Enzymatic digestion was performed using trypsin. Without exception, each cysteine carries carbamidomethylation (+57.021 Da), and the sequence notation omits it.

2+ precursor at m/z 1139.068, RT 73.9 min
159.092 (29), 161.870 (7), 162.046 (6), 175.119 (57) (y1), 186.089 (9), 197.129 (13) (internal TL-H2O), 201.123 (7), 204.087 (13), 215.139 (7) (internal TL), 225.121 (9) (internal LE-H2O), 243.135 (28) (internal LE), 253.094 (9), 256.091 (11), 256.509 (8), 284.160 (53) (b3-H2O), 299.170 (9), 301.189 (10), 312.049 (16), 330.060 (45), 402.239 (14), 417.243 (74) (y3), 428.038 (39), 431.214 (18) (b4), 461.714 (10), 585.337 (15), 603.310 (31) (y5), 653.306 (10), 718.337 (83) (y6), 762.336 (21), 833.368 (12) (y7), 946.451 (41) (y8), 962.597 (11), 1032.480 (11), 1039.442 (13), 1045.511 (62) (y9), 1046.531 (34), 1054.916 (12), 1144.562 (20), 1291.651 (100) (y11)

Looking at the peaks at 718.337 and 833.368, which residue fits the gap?
The separation is 115.031, consistent with aspartate (D) at residue mass 115.027.

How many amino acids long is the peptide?
Number of residues: 21.

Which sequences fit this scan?
STLELGGNDVFVVLDDADLER
Est. probability: 99%

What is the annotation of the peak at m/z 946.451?
That peak, m/z 946.451, is y8: the last 8 residues (LDDADLER), charge 1+.

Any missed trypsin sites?
No missed cleavages.

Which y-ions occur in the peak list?
y1, y3, y5, y6, y7, y8, y9 and y11.